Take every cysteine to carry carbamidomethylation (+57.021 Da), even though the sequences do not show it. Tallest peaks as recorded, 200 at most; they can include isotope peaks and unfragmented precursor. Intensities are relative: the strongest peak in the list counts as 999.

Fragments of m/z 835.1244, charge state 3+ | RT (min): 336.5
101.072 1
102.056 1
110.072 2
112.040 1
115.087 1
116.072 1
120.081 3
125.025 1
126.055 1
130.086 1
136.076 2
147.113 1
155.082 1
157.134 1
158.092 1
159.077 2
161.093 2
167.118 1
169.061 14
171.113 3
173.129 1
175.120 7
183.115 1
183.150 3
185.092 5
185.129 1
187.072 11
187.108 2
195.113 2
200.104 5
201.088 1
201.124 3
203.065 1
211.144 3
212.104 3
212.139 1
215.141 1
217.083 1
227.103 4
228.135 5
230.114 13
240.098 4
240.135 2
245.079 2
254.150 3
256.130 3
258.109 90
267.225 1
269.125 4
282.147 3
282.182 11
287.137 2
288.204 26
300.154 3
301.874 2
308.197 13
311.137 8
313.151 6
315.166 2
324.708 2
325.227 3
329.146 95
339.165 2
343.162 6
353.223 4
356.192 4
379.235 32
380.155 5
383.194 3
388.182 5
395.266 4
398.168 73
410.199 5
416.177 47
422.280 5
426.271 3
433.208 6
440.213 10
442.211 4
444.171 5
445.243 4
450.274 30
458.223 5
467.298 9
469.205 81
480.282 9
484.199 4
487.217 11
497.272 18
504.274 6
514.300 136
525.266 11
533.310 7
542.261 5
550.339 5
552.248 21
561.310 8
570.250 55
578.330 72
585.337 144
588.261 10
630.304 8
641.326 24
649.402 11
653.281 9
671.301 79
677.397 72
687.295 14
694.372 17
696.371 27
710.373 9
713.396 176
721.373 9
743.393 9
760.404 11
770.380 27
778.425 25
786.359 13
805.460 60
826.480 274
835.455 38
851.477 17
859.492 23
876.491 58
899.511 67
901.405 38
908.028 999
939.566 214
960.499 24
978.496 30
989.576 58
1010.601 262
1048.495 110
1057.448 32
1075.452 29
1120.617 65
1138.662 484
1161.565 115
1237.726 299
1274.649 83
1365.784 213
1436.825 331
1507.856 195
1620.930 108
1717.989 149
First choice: (+42.01)-SGAASATTPPLAAQVQALLQAPELR
ID confidence: 0.99
Close rivals: none in contention
Modified residues: acetylation on the N-terminus
Molecular formula: C109H183N31O36
Theoretical neutral mass: 2502.3442 Da
Mass error: +2.9 ppm
Intensity explained: 80%
Protein: Eukaryotic translation initiation factor 3 subunit K (BN1205_072805, A0A125YTI3)
Residues: 2-26
Species: Toxoplasma gondii
Precursor neutral mass: 2502.351 Da
Residues the ladder does not order: S1-G2, P22-E23
Peak assignments: 908.028 = y17 2+, 1138.662 = y10, 1436.825 = y13, 1237.726 = y11, 826.480 = y7, 1010.601 = y9, 939.566 = y8, 1365.784 = y12, 1507.856 = y14, 713.396 = y6, 1717.989 = y16, 585.337 = y5, 514.300 = y4, 1620.930 = y15, 329.146 = b4, 258.109 = b3, 469.205 = b6-H2O, 671.301 = b8-H2O, 398.168 = b5-H2O, 578.330 = int. PPLAAQ, 899.511 = y17-NH3 2+, 570.250 = b7-H2O, 416.177 = b5, 379.235 = int. PPLA, 450.274 = int. PPLAA, 978.496 = b11-H2O, 696.371 = y6-NH3, 288.204 = y2, 497.272 = y4-NH3, 169.061 = b2-H2O, 786.359 = b9, 308.197 = int. PPL, 230.114 = a3, 282.182 = int. PLA, 487.217 = b6, 187.072 = b2, 588.261 = b7, 311.137 = b4-H2O, 175.120 = y1, 200.104 = int. AQ, 228.135 = int. QV, 388.182 = a5, 240.098 = b3-H2O, 227.103 = int. PE, 356.192 = int. QVQ, 426.271 = int. QALL, 183.150 = int. PL-CO, 282.147 = int. TTP-H2O, 300.154 = int. TTP, 211.144 = int. PL, 287.137 = int. GAAS, 159.077 = a2, 195.113 = int. PP, 185.129 = int. LA, 167.118 = int. PP-CO, 101.072 = immonium Q, 158.092 = y1-NH3, 157.134 = int. LA-CO, 102.056 = a1

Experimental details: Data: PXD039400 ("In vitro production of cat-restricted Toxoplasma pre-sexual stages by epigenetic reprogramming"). Organisms in this study: Homo sapiens and Toxoplasma gondii RH. Sample details: strain: RH AP2XII-1 mAID / AP2XI-2 mAID; material: infected human foreskin fibroblast cells; genotype: AP2XII-1 and AP2XI-2 conditional double knockdown (auxin-inducible degron); treatment: indole-3-acetic acid (AP2 depletion); time: 48 h; medium: DMEM with 10% fetal bovine serum. Proteins were cut into peptides with trypsin. These spectra were measured on Q Exactive HF.